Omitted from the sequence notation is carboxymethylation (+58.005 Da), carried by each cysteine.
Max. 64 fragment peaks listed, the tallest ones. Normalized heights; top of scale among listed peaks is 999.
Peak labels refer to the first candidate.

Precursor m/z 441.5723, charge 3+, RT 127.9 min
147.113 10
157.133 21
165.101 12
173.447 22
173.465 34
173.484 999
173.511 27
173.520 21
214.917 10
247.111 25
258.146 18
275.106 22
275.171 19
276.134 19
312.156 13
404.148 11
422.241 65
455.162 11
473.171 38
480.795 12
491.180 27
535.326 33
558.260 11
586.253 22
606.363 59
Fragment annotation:
| m/z | ion |
|---|---|
| 147.113 | y1 |
| 275.171 | y2 |
| 422.241 | y3 |
| 535.326 | y4 |
| 606.363 | y5 |
| 275.106 | b2 |
| 404.148 | b3 |
| 491.180 | b4 |
| 258.146 | y2-NH3 |
| 473.171 | b4-H2O |
| 586.253 | b5-H2O |
| 247.111 | a2 |
Potential peptides:
1. CIESLIAIFQK (confidence 99%)
Elemental formula: C60H99N13O18S
Precursor mass error: -0.1 ppm
Explained intensity: 22%
Backbone bonds with an ion: 8 of 10
From protein: Protein S100-A11 (S100A11, P31950)
Precursor neutral mass: 1321.695 Da

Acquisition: This sample is of Sus scrofa origin. Recorded for this sample: material: vocal fold; treatment: native (not decellularized). The proteins had been digested by trypsin. The mass spectrometer was Orbitrap Fusion.